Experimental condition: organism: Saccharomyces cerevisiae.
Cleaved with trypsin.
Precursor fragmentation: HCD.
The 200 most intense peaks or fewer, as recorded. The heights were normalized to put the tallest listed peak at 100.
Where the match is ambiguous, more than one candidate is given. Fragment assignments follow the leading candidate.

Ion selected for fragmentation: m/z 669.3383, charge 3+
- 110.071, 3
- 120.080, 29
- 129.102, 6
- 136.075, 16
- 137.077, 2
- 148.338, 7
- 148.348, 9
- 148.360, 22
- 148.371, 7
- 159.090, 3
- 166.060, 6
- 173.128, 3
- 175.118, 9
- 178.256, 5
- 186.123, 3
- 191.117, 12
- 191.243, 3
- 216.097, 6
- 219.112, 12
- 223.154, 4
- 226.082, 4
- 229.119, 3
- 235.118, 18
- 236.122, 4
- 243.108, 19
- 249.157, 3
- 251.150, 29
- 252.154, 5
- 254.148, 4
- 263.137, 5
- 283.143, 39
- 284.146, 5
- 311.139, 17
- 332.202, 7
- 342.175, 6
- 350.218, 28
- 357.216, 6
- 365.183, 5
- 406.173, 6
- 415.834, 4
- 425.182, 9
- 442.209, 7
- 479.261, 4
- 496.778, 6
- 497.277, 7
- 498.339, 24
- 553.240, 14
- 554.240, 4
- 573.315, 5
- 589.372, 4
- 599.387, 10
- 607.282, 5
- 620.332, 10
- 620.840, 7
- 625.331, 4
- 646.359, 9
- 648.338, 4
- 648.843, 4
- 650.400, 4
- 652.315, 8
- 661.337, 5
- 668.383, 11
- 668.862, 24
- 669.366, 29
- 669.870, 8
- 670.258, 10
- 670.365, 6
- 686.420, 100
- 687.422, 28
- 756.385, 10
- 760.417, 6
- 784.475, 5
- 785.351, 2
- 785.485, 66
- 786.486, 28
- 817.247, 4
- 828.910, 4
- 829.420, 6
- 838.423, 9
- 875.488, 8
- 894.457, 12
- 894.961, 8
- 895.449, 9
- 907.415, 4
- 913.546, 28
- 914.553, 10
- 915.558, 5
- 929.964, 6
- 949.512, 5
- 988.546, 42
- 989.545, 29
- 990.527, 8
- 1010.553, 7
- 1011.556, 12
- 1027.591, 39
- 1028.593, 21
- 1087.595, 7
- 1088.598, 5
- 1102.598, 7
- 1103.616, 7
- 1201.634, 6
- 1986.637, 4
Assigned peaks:
- y5, 573.32
- y9, 1011.56
- y11^2 +FH, 648.34
- y13^2 +TD, 756.39
- y15^2 +LY, 894.46
- y16^2 +A, 929.96
- b2 +FA, 219.11
- b3 +L, 332.20
- y1-H2O, 129.10
- y9-H2O^2, 497.28
- y14-H2O^2, 828.91
- a2, 191.12
- H immonium, 110.07
- F immonium, 120.08
- Y immonium, 136.08
- Y immonium iso1, 137.08
- y11^2 iso1, 648.84
- y15^2 iso1, 894.96
First choice: FALYTDFHHTVTPLSEK (prob. 0.90)
Monoisotopic mass: 2004.9945 Da
Precursor error: -0.7 ppm
Matched intensity: 13%
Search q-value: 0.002
Neutral mass: 2004.993 Da
Order not fixed by the main ion series: T5-D6, F7-H8, H9-T12, P13-K17
Apparently also in the isolation window: FYNQVSTPLLR (2+), giving y1 175.12, b2 311.14, b3 425.18, y4 498.34, b4 553.24, y5 599.39, y6 686.42, y7 785.49, y8 913.55, y9 1027.59